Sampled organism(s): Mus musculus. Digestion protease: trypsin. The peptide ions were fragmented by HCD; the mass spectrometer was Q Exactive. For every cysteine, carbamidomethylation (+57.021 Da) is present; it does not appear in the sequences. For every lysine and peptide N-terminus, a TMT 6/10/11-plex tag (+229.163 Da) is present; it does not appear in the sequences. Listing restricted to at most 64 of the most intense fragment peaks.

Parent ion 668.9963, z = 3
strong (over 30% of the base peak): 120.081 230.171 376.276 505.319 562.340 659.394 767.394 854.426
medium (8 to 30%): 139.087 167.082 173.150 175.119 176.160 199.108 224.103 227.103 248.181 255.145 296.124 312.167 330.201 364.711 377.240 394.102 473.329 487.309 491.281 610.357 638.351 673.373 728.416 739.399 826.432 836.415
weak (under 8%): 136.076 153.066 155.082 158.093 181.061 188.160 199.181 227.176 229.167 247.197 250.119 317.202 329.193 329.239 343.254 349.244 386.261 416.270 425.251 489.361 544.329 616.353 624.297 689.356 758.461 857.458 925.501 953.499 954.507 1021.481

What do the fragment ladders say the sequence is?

The uncharged mass of the precursor at m/z 668.9963 (3+) is 2003.967 Da.

y ladder, read from the C-terminal end, beginning with water plus a proton (19.018):
y1 376.276: +357.258 = K(+229.16)
y2 505.319: +129.043 = E
y3 562.340: +57.021 = G
y4 659.394: +97.054 = P
Difference between MH+ and the last y ion: 1345.58 = a gap that this step does not resolve

Here is the b series, read from the N-terminus and starting from a proton (1.007):
b1 377.240: +376.233 = F with the terminal +229.16
b2 491.281: +114.041 = N
b3 638.351: +147.070 = F
b4 767.394: +129.043 = E
b5 854.426: +87.032 = S
b6 953.499: +99.073 = V

From b 953.499, y 659.394 and the neutral mass: 393.09 = a gap that this step does not resolve

Together the steps give FNFESV{393.09}PGEK, with each open stretch written as its mass.

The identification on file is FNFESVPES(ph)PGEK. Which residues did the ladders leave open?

PES(ph) weighs 393.094, for the gap of 393.09.
Peptide mass: 2003.965 Da (calculated).

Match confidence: 99%
Labelled peaks:
- y1+, 376.276
- y2+, 505.319
- y3+, 562.340
- y4+, 659.394
- y4++, 330.201
- b1+, 377.240
- b2+, 491.281
- b3+, 638.351
- b4+, 767.394
- b5+, 854.426
- b6+, 953.499
- y2-H2O+, 487.309
- y3-H2O+, 544.329
- y5-H3PO4+, 728.416
- y5-H3PO4++, 364.711
- y6-H3PO4+, 857.458
- y7-H3PO4+, 954.507
- b5-H2O+, 836.415
- a1+, 349.244
- a3+, 610.357
- a4+, 739.399
- a5+, 826.432
- a6+, 925.501
- internal PG, 155.082
- internal PE-CO, 199.108
- internal PE, 227.103
- internal PES(ph), 394.102
- imm. F, 120.081
- tag ion, 230.171